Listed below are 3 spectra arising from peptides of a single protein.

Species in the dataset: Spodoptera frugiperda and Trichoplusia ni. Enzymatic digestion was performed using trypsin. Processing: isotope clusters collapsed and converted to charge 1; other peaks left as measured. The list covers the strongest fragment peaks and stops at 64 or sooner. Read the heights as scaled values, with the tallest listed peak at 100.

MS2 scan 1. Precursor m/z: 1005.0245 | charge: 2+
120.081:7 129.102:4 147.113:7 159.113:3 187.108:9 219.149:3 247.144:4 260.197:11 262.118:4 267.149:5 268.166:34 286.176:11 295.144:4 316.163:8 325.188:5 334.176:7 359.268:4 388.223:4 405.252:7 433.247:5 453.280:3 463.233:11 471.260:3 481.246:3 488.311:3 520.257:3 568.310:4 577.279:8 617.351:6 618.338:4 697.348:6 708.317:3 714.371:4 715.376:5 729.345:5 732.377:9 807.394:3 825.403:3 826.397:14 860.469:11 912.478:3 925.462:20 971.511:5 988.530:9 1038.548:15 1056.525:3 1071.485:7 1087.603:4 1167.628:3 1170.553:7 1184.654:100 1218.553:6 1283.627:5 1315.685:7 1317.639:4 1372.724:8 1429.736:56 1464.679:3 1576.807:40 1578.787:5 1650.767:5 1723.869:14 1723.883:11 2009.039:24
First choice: VSVFFGGMPVQKDEEVLK (99%)
Matched peaks: 147.113 y1 +K, 260.197 y2 +L, 359.268 y3 +V, 488.311 y4 +E, 617.351 y5 +E, 732.377 y6 +D, 860.469 y7 +K, 988.530 y8 +Q, 1087.603 y9 +V, 1184.654 y10 +P, 1315.685 y11 +M, 1372.724 y12 +G, 1429.736 y13 +G, 715.376 y13 2+, 1576.807 y14 +F, 1723.869 y15 +F, 187.108 b2 +VS, 286.176 b3 +V, 433.247 b4 +F, 825.403 b8, 1650.767 b15, 129.102 y1-H2O, 714.371 y6-H2O, 971.511 y8-NH3, 1167.628 y10-NH3, 268.166 b3-H2O, 807.394 b8-H2O, 159.113 a2, 405.252 a4, 2009.039 precursor, 219.149 VF-CO internal, 247.144 VF internal, 262.118 FGG internal, 267.149 FF-CO internal, 295.144 FF internal, 316.163 SVF-H2O internal, 325.188 PVQ internal, 334.176 SVF internal, 453.280 PVQK internal, 471.260 VQKD internal, 481.246 SVFF internal, 568.310 PVQKD internal, 697.348 PVQKDE internal, 120.081 immonium F

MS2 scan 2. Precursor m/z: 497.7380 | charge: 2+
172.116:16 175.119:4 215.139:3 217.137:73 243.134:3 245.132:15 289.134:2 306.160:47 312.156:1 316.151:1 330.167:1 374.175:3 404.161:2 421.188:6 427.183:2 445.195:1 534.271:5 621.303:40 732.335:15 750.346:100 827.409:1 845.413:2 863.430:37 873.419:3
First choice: MLESLDMR (99%)
Matched peaks: 175.119 y1 +R, 306.160 y2 +M, 421.188 y3 +D, 534.271 y4 +L, 621.303 y5 +S, 750.346 y6 +E, 863.430 y7 +L, 245.132 b2 +ML, 374.175 b3 +E, 289.134 y2-NH3, 404.161 y3-NH3, 732.335 y6-H2O, 845.413 y7-H2O, 217.137 a2, 215.139 LE-CO internal, 243.134 LE internal, 312.156 LES-H2O internal, 316.151 SLD internal, 330.167 LES internal, 445.195 ESLD internal

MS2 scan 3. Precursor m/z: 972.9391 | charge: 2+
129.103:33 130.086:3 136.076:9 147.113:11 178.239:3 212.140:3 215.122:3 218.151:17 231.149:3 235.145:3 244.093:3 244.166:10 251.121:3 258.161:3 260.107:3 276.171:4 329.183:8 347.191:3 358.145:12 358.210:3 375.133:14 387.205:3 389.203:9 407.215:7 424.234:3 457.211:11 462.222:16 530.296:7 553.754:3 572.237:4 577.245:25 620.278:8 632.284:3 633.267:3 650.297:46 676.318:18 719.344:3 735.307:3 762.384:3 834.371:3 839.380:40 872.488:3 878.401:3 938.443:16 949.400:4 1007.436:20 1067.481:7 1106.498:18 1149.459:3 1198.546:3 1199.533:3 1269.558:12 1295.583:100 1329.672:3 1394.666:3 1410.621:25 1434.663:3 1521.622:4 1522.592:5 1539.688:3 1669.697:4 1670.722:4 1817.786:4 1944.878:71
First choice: KFMQDPMEVYVDDEAK (99%)
Matched peaks: 147.113 y1 +K, 218.151 y2 +A, 347.191 y3 +E, 462.222 y4 +D, 577.245 y5 +D, 676.318 y6 +V, 839.380 y7 +Y, 938.443 y8 +V, 1067.481 y9 +E, 1198.546 y10 +M, 1295.583 y11 +P, 1410.621 y12 +D, 1669.697 y14 +MQ, 276.171 b2 +KF, 407.215 b3 +M, 650.297 b5 +QD, 878.401 b7 +PM, 1007.436 b8 +E, 1106.498 b9 +V, 553.754 b9 2+, 1269.558 b10 +Y, 129.103 y1-H2O, 130.086 y1-NH3, 329.183 y3-H2O, 1521.622 y13-NH3, 258.161 b2-H2O, 389.203 b3-H2O, 632.284 b5-H2O, 633.267 b5-NH3, 1944.878 precursor, 244.093 QD internal, 260.107 MQ internal, 358.145 PME internal, 375.133 MQD internal, 457.211 PMEV internal, 620.278 PMEVY internal, 719.344 PMEVYV internal, 136.076 immonium Y

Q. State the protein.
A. RNA helicase (LOC118274820, A0A2H1VKS8, Spodoptera frugiperda).

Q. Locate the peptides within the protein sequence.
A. VSVFFGGMPVQKDEEVLK (143-160), MLESLDMR (199-206), KFMQDPMEVYVDDEAK (239-254).

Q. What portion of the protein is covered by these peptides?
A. The covered part amounts to 42 of 425 residues (10%).